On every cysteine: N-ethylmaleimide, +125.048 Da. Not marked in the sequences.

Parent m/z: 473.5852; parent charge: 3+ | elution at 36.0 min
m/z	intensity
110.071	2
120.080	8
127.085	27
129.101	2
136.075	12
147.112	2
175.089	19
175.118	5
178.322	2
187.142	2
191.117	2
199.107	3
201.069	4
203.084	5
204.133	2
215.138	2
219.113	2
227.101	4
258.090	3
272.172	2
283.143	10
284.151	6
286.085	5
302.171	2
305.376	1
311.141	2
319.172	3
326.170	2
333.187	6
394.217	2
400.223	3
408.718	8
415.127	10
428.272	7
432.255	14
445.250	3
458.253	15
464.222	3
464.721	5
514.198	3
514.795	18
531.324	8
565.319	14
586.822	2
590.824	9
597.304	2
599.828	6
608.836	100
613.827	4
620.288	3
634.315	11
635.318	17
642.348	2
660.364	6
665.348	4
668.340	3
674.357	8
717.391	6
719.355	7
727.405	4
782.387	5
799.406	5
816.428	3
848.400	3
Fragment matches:
175.12  y1
272.17  y2
428.27  y3
816.43  y7
408.72  y7(2+)
458.25  y8(2+)
514.80  y9(2+)
565.32  y10(2+)
608.84  y11(2+)
674.36  y12(2+)
203.08  b2
597.30  y5-17
799.41  y7-17
599.83  y11-18(2+)
665.35  y12-18(2+)
175.09  a2
187.14  internal TL-28
215.14  internal TL
302.17  internal STL
Proposed sequence: AMSTLVTTADRPR (prob. 0.99)
Formula: C58H103N19O20S | Calculated mass: 1417.7347 Da | Mass error: -0.7 ppm | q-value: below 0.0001 | Measured neutral mass: 1417.734 Da | Peptide ends: one end was not made by the enzyme | Order not fixed by the main ion series: T7-D10

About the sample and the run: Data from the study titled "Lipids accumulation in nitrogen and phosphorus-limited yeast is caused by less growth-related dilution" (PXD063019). Organisms in this study: Yarrowia lipolytica and Rhodotorula toruloides. Digest: trypsin. Dissociation method: HCD.